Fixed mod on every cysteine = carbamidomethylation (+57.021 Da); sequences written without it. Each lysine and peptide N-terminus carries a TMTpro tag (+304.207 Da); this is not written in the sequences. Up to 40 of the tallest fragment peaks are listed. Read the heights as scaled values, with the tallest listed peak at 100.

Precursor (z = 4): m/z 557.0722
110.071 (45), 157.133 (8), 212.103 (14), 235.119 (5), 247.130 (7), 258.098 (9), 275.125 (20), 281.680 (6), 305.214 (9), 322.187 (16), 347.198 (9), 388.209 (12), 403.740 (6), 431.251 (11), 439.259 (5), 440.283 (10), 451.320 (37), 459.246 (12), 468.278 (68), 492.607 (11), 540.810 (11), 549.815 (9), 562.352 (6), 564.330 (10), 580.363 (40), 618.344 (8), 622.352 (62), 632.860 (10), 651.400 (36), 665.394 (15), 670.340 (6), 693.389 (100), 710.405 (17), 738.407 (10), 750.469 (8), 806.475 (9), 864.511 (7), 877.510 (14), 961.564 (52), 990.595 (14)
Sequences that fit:
  YPGAIAIHHPNVAEK	0.99
Modified residues: only the fixed ones
Elemental formula: C90[13C]14H163N23[15N]4O26
Theoretical neutral mass: 2224.2614 Da
Precursor error: -0.8 ppm
Explained intensity: 93%
Backbone bonds with an ion: 13 of 14
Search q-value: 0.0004
Protein's organism: Achromobacter lyticus
Observed mass: 2224.260 Da
Cleavage: one end was not made by the enzyme
Order not fixed by the main ion series: P2-G3
Labelled peaks: y1 = 451.320, y2 = 580.363, y3 = 651.400, y4 = 750.469, y5 = 864.511, y6 = 961.564, y7 2+ = 549.815, y8 2+ = 618.344, y10 2+ = 710.405, b1 = 468.278, b3 = 622.352, b4 = 693.389, b5 = 806.475, b6 = 877.510, b7 = 990.595, b8 2+ = 564.330, b9 2+ = 632.860, b11 2+ = 738.407, b11 3+ = 492.607, y2-H2O = 562.352, y2-H2O 2+ = 281.680, y7-H2O 2+ = 540.810, a1 = 440.283, a4 = 665.394, internal-PN = 212.103, internal-HP = 235.119, internal-HH-CO = 247.130, internal-HH = 275.125, internal-AIH = 322.187, internal-IHH = 388.209, internal-AIHH = 459.246, imm H = 110.071, intact tag = 305.214

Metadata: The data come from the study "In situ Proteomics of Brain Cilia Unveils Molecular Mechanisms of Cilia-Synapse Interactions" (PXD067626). The biological material was derived from Mus musculus. Protease: trypsin. Note that fragmentation was by HCD.